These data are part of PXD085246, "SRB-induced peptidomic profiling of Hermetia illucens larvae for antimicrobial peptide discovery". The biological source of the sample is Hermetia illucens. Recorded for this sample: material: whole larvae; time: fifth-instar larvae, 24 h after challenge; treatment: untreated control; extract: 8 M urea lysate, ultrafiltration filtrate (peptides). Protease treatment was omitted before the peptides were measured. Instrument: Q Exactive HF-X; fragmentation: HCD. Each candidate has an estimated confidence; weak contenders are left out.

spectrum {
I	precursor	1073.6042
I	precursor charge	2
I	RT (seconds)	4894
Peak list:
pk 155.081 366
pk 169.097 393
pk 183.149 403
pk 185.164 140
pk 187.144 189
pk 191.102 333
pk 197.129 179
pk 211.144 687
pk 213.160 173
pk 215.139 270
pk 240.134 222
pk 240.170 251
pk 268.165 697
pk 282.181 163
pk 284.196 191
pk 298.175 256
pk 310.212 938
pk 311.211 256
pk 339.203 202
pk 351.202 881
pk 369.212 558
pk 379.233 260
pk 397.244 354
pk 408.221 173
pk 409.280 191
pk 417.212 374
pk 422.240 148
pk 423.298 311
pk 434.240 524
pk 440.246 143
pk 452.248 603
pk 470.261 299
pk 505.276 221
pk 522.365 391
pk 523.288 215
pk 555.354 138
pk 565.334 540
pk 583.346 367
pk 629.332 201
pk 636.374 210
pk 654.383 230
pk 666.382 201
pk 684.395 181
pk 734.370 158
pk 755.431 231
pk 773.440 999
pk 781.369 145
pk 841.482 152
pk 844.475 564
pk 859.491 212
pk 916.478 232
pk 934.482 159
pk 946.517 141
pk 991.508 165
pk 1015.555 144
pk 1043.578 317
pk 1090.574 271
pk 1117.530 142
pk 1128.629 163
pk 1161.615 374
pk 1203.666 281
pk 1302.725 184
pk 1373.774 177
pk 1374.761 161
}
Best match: VLPLVSSYSSLGVAPGLTTITA 0.90
Formula: C98H164N22O31 | Theoretical neutral mass: 2145.1933 Da | Intensity explained: 41% | Cleavages seen: 10 of 21 | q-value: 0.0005 | Protein match: Uncharacterized protein (HERILL_LOCUS3991, A0A7R8UH96) | Order not shown by the fragments: V1-L2, S6-Y8, S10-G12, P15-I20, T21-A22
Marked peaks:
191.102	y_2
773.440	y_8
844.475	y_9
213.160	b_2
310.212	b_3
423.298	b_4
522.365	b_5
859.491	b_8
946.517	b_9
1203.666	b_12
1302.725	b_13
1373.774	b_14
755.431	y_8-H2O
841.482	b_8-H2O
1128.629	b_11-H2O
185.164	a_2
268.165	internal-VAP
339.203	internal-APGL
369.212	internal-PGLT
397.244	internal-PLVS
470.261	internal-PGLTT
583.346	internal-PGLTTI